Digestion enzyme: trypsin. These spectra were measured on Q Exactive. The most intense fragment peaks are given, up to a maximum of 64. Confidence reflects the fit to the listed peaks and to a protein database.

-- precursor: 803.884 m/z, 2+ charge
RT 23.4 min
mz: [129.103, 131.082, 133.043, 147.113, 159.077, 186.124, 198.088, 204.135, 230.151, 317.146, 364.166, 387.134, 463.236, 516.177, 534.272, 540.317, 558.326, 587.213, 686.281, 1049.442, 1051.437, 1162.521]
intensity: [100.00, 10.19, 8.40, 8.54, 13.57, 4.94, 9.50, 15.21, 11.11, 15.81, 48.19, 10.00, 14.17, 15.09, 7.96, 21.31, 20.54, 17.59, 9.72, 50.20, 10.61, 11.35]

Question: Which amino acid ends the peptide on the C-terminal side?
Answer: K, that is, lysine.

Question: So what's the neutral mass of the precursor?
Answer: That works out to 1605.753 Da: (m/z − 1.00728) × 2.

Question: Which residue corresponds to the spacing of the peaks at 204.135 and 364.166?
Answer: The gap amounts to 160.031; the matching residue is cysteine (C) with carbamidomethylation at residue mass 160.031.

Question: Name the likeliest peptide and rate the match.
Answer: ASGTKLPEC[+57.0215]EAVC[+57.0215]GK
Probability correct: 0.99
Other candidates: n/a

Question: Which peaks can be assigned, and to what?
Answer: y1-H2O 129.10, a2 131.08, imm. C(cam) 133.04, y1 147.11, b2 159.08, y2-H2O 186.12, b3-H2O 198.09, y2 204.14, internal TK 230.15, b4 317.15, y3 364.17, internal PEC[+57.0215] 387.13, y4 463.24, internal PEC[+57.0215]E 516.18, y5 534.27, b6-H2O 540.32, b6 558.33, internal PEC[+57.0215]EA 587.21, internal PEC[+57.0215]EAV 686.28, y9 1049.44, y10 1162.52

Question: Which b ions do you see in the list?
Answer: b2, b4 and b6.

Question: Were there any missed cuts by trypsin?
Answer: Yes, 1; the enzyme did not cut after K5.

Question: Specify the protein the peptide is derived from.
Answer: Haptoglobin (LOC100067869, F6XWM5), residues 97 to 111.

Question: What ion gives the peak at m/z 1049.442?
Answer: For m/z 1049.442, the assignment is y9: the last 9 residues (PECEAVCGK), charge 1+.